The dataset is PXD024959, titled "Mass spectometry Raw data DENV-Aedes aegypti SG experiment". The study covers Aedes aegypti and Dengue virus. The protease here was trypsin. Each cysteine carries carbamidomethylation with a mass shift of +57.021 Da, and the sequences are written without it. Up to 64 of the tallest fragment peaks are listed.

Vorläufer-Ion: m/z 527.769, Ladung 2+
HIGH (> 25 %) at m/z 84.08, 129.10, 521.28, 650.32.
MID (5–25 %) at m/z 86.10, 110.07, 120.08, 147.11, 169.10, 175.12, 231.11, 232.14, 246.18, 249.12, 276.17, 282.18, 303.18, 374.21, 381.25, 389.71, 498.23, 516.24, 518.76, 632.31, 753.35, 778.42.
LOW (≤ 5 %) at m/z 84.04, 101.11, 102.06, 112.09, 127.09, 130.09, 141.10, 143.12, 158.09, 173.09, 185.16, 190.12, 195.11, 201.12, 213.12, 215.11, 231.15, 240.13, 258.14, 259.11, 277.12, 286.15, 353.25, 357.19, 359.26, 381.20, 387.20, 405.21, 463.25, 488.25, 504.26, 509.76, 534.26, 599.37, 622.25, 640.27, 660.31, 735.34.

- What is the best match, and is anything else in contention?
  EFKEFAAGR
Estimated probability: 99%
Alternatives: -

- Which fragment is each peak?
  - y1, 175.12
- y2, 232.14
- y3, 303.18
- y4, 374.21
- y5, 521.28
- y6, 650.32
- y7, 778.42
- y7 2+, 389.71
- y8 2+, 463.25
- b2, 277.12
- b3, 405.21
- b4, 534.26
- y1-NH3, 158.09
- y2-NH3, 215.11
- y3-NH3, 286.15
- y4-NH3, 357.19
- y5-NH3, 504.26
- y6-H2O, 632.31
- y7-NH3 2+, 381.20
- b2-H2O, 259.11
- b3-H2O, 387.20
- b4-H2O, 516.24
- a1, 102.06
- a2, 249.12
- parent-H2O 2+, 518.76
- internal KE-H2O, 240.13
- internal KE, 258.14
- internal FK, 276.17
- imm(E-H2O), 84.04
- imm(K-NH3), 84.08
- imm(K), 101.11
- imm(R-NH3), 112.09
- imm(F), 120.08